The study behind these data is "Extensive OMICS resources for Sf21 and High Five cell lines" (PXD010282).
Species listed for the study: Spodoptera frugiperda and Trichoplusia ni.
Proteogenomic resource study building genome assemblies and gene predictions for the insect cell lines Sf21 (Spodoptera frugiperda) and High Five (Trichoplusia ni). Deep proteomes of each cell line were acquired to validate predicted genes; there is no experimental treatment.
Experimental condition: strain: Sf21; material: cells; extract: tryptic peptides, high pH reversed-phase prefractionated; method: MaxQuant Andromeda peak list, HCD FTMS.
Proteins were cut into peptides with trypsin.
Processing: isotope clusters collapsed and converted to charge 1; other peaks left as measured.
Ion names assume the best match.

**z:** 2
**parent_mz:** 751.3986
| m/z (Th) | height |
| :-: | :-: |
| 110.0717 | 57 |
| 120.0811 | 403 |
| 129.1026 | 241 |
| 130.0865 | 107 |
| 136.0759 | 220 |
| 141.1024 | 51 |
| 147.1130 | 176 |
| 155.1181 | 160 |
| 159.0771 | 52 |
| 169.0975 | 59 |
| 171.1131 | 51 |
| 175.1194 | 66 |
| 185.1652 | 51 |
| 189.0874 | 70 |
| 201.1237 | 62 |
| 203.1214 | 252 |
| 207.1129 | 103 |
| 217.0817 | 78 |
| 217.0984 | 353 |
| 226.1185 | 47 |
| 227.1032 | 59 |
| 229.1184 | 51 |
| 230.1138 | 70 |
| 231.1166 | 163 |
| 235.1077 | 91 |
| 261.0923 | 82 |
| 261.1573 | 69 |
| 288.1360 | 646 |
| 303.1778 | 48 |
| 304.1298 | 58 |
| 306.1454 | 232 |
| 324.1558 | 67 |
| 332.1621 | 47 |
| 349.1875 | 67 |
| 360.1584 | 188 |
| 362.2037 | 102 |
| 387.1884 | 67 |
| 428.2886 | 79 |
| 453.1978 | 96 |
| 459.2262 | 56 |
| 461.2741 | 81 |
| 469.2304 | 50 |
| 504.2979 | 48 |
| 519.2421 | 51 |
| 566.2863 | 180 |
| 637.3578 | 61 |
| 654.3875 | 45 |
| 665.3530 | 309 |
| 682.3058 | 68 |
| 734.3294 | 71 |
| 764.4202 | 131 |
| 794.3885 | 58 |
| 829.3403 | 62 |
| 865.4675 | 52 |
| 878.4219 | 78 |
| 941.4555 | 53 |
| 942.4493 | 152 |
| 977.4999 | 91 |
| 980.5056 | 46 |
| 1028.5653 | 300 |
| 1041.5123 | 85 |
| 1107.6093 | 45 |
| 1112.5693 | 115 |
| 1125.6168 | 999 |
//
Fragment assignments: imm. F (120.0811), y1-H2O (129.1026), y1-NH3 (130.0865), internal AP-CO (141.1024), y1 (147.1130), internal SA (159.0771), internal AP (169.0975), internal VT (201.1237), a2 (207.1129), b2-H2O (217.0984), internal PE (227.1032), internal SAA (230.1138), b2 (235.1077), y2 (261.1573), b3-H2O (288.1360), b3 (306.1454), internal PPE (324.1558), y3 (362.2037), internal PPEE (453.1978), y4 (461.2741), internal PEEL (469.2304), internal PPEEL (566.2863), internal PPEELV (665.3530), b9 (942.4493), y9 (1028.5653), y10-H2O (1107.6093), y10 (1125.6168)
Proposed peptides: {"FSAAPPEELVVTNK": "confident"}
Modified residues: none; Molecular formula: C68H108N16O22; Calculated monoisotopic mass: 1500.7824 Da; Precursor mass error: +0.2 ppm; Intensity explained: 63%; Cleavages seen: 9 of 13